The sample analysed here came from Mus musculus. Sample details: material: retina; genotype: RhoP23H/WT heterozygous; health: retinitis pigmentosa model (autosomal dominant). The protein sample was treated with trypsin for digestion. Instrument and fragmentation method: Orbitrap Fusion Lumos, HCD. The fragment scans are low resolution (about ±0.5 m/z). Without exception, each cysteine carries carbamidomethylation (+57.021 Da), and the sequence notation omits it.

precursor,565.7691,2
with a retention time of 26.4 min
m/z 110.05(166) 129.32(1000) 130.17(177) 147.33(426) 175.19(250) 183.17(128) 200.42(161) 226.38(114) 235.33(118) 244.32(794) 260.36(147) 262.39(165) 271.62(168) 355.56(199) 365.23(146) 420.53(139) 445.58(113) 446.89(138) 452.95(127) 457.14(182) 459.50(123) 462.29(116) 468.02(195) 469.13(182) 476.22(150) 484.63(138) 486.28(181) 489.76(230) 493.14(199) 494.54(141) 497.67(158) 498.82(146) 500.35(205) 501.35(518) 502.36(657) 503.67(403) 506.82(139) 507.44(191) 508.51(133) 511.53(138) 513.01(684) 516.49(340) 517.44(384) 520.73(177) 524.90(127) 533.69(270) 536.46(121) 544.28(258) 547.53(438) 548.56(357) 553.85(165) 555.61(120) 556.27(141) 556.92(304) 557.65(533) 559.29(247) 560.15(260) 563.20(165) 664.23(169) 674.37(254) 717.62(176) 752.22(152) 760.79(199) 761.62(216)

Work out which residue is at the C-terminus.
Lysine [K].

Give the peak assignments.
147.33 (y1) | 244.32 (y2) | 502.36 (y4) | 559.29 (y5) | 674.37 (y6) | 200.42 (b2) | 129.32 (y1-H2O) | 183.17 (b2-NH3) | 556.92 (p-H2O++)

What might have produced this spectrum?
  KAAADDGEEPK (99%)

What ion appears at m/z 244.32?
The peak at m/z 244.32 is assigned to y2, which represents the last 2 residues (PK), charge 1+.